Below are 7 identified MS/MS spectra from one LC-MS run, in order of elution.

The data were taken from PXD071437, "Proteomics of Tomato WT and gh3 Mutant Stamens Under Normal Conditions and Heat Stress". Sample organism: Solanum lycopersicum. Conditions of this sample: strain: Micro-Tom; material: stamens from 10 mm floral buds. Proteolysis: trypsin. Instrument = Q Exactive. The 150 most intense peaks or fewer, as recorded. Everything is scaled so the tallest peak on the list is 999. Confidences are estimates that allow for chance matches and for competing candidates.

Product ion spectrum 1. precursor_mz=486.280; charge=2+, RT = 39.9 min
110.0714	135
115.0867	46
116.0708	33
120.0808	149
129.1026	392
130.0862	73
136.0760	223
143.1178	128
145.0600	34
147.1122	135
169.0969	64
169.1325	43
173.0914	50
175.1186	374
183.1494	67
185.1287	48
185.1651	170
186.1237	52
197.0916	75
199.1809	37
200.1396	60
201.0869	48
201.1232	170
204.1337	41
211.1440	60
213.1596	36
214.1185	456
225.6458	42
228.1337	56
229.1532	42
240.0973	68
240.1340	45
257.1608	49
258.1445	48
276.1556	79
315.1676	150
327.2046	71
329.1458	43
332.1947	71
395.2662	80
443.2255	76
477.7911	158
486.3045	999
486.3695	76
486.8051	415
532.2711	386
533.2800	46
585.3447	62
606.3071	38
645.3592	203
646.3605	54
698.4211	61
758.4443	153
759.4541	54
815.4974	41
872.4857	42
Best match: VNLIAEQGK (confident, 99%)
Source protein: Uncharacterized protein (A0A3Q7G7I6); Location: 61-69; Protein's organism: Solanum lycopersicum
Matched peaks: b2 214.1185, y1-H2O 129.1026, y5 532.2711, y6 645.3592, y7 758.4443, y3-NH3 315.1676, y1 147.1122, y4-H2O 443.2255, b2-NH3 197.0916, y1-NH3 130.0862, b3 327.2046, y3 332.1947, y6 isotope 646.3605, y7 isotope 759.4541, a2 186.1237, int AEQ 329.1458, y8 872.4857, y2 204.1337

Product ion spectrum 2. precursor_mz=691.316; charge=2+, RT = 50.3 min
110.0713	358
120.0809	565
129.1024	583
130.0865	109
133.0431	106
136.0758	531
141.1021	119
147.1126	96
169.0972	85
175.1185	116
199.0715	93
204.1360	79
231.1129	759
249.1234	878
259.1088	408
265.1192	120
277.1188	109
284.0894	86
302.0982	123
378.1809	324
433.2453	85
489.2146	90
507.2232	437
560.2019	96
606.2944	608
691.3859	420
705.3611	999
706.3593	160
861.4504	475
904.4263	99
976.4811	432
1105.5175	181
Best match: EFEDGVVVEC(+57.02)AK (confident, 99%)
Source protein: Small ribosomal subunit protein mS35 mitochondrial conserved domain-containing protein (A0A3Q7FUC4); Location: 266-277; Protein's organism: Solanum lycopersicum
Matched peaks: y6 705.3611, a2 249.1234, y5 606.2944, y1-H2O 129.1024, immonium F 120.0809, y8 861.4504, y4 507.2232, y9 976.4811, b2-H2O 259.1088, y3 378.1809, y10 1105.5175, y6 isotope 706.3593, int EDG 302.0982, y1-NH3 130.0865, b2 277.1188, immonium C(cam) 133.0431, y1 147.1126, b5-H2O 560.2019, y4-H2O 489.2146, int EDG-H2O 284.0894

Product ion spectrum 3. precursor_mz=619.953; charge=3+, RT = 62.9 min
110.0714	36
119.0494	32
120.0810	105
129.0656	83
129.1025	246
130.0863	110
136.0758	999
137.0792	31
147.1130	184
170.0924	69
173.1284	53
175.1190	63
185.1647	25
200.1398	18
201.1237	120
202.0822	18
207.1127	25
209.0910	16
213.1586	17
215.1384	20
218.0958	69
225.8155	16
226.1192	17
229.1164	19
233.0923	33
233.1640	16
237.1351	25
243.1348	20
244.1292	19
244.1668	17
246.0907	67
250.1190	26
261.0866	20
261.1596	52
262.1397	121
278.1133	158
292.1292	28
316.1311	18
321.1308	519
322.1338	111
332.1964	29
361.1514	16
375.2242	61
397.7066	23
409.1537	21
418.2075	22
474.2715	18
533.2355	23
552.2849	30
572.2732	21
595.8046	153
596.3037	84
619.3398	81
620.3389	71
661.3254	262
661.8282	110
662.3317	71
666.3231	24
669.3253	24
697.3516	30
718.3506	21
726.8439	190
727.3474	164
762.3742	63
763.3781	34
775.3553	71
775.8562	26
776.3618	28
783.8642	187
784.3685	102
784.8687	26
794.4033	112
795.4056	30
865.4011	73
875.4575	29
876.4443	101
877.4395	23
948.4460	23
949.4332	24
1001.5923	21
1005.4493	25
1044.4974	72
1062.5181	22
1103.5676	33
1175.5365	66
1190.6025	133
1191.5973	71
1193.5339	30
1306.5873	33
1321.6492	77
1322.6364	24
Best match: GAYNMMSNLSREELDK (confident, 99%)
Source protein: Threonine dehydratase 2 biosynthetic, chloroplastic (TD2, P25306); Location: 146-161; Protein's organism: Solanum lycopersicum
Matched peaks: immonium Y 136.0758, y11++ 661.3254, y1-H2O 129.1025, y12++ 726.8439, y13++ 783.8642, y1 147.1130, y12++ isotope 727.3474, int YN 278.1133, y10++ 595.8046, y10 1190.6025, y2 262.1397, int LS 201.1237, y11++ isotope 661.8282, y1-NH3 130.0863, y13++ isotope 784.3685, y7 876.4443, y10++ isotope 596.3037, b2 129.0656, y11 1321.6492, y14++ 865.4011, y11++ 2nd isotope 662.3317, y10 isotope 1191.5973, y13-NH3++ 775.3553, int NM-CO 218.0958, int NM 246.0907, y3 375.2242, int LS-CO 173.1284, y9 1103.5676, immonium Y isotope 137.0792, y9++ 552.2849, b3 292.1292, y13-NH3++ 2nd isotope 776.3618, int YN-CO 250.1190, y13++ 2nd isotope 784.8687, y13-NH3++ isotope 775.8562, int YNM 409.1537, int EL 243.1348, int EL-CO 215.1384, int LD 229.1164, y2-H2O 244.1292, int SN 202.0822

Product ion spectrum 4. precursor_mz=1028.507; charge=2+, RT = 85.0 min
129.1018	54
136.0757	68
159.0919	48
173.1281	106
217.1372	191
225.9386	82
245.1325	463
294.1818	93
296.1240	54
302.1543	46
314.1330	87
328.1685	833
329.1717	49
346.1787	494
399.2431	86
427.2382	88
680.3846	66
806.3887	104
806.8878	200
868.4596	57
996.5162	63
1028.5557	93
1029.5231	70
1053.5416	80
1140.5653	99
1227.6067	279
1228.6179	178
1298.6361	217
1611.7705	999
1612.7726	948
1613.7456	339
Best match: LMTVPSEASSGGASTSWLFK (confident, 99%)
Source protein: 26S proteasome non-ATPase regulatory subunit 2 homolog (A0A3Q7I8V2); Location: 452-471; Protein's organism: Solanum lycopersicum
Matched peaks: y16 1611.7705, y16 isotope 1612.7726, b3-H2O 328.1685, b3 346.1787, b2 245.1325, y12 1227.6067, y13 1298.6361, y16++ isotope 806.8878, a2 217.1372, y12 isotope 1228.6179, y16++ 806.3887, y11 1140.5653, y2 294.1818, b4-H2O 427.2382, int PSE 314.1330, y10 1053.5416, y5 680.3846, y9 996.5162, y7 868.4596, y1-H2O 129.1018, int PSE-H2O 296.1240, b3-H2O isotope 329.1717, immonium W 159.0919

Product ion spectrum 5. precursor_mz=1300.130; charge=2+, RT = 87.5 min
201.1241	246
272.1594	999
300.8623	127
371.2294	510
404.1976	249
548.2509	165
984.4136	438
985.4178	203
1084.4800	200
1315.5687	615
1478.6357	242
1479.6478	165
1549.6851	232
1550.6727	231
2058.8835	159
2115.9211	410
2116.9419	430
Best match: SLAVIGPNANLAYTMVGSYEGSPC(+57.02)K (fairly confident, 90%)
Matched peaks: b3 272.1594, y12 1315.5687, b4 371.2294, y9 984.4136, y3 404.1976, b2 201.1241, y13 1478.6357, y14 1549.6851, y9 isotope 985.4178, y13 isotope 1479.6478, y5 548.2509

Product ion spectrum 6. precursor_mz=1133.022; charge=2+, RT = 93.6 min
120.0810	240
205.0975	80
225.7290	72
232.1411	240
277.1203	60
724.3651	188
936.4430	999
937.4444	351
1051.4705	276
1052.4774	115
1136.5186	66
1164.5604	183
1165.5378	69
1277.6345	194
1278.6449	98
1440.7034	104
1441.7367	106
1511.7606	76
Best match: FGFEEGSAYLIDPDIYTDGR (fairly confident, 90%)
Source protein: FAS1 domain-containing protein (A0A3Q7E890); Location: 332-351; Protein's organism: Solanum lycopersicum
Matched peaks: y8 936.4430, y8 isotope 937.4444, y9 1051.4705, y2 232.1411, immonium F 120.0810, y11 1277.6345, y6 724.3651, y10 1164.5604, y9 isotope 1052.4774, y12 1440.7034, y11 isotope 1278.6449, b2 205.0975, int FE 277.1203

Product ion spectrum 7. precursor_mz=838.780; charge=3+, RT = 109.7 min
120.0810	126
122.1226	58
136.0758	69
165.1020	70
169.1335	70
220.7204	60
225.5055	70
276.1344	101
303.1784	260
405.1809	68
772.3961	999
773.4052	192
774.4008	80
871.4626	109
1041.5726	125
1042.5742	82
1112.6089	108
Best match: FQEIAGALDSALSVAGLVPVASDQR (fairly confident, 90%)
Source protein: Conserved oligomeric Golgi complex subunit 2 (LOC101246944, A0A3Q7IE76); Location: 412-436; Protein's organism: Solanum lycopersicum
Matched peaks: y7 772.3961, y2 303.1784, y7 isotope 773.4052, immonium F 120.0810, y10 1041.5726, y8 871.4626, y11 1112.6089, b2 276.1344, y10 isotope 1042.5742, b3 405.1809